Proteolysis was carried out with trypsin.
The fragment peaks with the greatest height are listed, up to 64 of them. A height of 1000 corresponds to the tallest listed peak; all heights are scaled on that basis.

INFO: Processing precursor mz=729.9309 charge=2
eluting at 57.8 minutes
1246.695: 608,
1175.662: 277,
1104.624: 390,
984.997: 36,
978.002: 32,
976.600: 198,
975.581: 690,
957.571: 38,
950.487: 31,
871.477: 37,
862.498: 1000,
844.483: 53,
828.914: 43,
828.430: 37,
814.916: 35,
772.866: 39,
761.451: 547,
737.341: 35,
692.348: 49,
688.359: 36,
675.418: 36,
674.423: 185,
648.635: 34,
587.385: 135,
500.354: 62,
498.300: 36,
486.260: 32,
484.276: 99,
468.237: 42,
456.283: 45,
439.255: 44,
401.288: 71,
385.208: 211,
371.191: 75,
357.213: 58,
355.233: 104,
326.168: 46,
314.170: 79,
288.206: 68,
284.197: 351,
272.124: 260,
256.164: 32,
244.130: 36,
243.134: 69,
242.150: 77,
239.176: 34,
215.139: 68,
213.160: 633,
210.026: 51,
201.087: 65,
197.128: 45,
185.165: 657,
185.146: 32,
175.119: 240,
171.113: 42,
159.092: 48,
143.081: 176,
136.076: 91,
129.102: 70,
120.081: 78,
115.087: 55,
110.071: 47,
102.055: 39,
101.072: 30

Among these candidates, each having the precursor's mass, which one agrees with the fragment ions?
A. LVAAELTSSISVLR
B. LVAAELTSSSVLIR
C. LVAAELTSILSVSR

B, sequence LVAAELTSSSVLIR.

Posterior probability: 0.99
Labelled peaks:
* 175.119 = y_1
* 288.206 = y_2
* 401.288 = y_3
* 500.354 = y_4
* 587.385 = y_5
* 674.423 = y_6
* 761.451 = y_7
* 862.498 = y_8
* 975.581 = y_9
* 1104.624 = y_10
* 1175.662 = y_11
* 1246.695 = y_12
* 213.160 = b_2
* 284.197 = b_3
* 355.233 = b_4
* 484.276 = b_5
* 844.483 = y_8-H2O
* 957.571 = y_9-H2O
* 185.165 = a_2
* 456.283 = a_5
* 115.087 = internal AA-CO
* 143.081 = internal AA
* 171.113 = internal VA
* 197.128 = internal LT-H2O
* 201.087 = internal AE
* 215.139 = internal LT
* 242.150 = internal VAA
* 243.134 = internal EL
* 272.124 = internal AAE
* 314.170 = internal AEL
* 371.191 = internal VAAE
* 385.208 = internal AAEL
* 102.055 = immonium E